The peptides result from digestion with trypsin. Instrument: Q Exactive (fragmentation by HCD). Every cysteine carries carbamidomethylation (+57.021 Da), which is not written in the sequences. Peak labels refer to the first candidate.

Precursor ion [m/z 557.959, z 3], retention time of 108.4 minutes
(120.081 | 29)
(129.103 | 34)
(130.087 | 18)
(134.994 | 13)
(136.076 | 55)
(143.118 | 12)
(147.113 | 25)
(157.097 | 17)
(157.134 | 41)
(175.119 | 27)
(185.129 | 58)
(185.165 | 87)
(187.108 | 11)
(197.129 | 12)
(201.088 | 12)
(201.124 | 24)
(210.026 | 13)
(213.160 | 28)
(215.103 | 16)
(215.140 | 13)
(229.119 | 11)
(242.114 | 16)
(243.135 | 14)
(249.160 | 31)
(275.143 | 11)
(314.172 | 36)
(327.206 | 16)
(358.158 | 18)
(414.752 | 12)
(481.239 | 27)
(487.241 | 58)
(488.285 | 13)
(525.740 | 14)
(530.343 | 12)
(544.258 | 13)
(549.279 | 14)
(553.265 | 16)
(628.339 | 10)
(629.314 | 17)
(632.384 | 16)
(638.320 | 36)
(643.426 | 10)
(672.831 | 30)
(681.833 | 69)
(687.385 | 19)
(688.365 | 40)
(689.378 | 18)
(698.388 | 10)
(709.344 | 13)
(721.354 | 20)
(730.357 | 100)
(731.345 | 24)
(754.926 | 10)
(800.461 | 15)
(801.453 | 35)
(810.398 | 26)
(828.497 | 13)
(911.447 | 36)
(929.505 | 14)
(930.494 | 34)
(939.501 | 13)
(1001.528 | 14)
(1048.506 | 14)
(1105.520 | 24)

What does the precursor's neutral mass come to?
The value is 1670.855 Da, the product of (m/z − 1.00728) and 3.

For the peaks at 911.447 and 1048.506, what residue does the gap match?
Measured gap 137.059 versus residue mass 137.059: a match to histidine (H).

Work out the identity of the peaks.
{"175.12": "y1 +R", "709.34": "y5", "810.40": "y6 +T", "911.45": "y7 +T", "1048.51": "y8 +H", "1105.52": "y9 +G", "553.27": "y9++", "638.32": "y11++ +GI", "681.83": "y12++ +S", "730.36": "y13++ +P", "487.24": "y13+++", "213.16": "b2 +VL", "544.26": "y9-H2O++", "629.31": "y11-H2O++", "672.83": "y12-H2O++", "721.35": "y13-H2O++", "185.17": "a2", "242.11": "int(PSG)", "549.28": "int(PSGIGH)", "120.08": "imm F"}

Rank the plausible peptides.
* VLPSGIGHTTNCFLR (prob. 99%)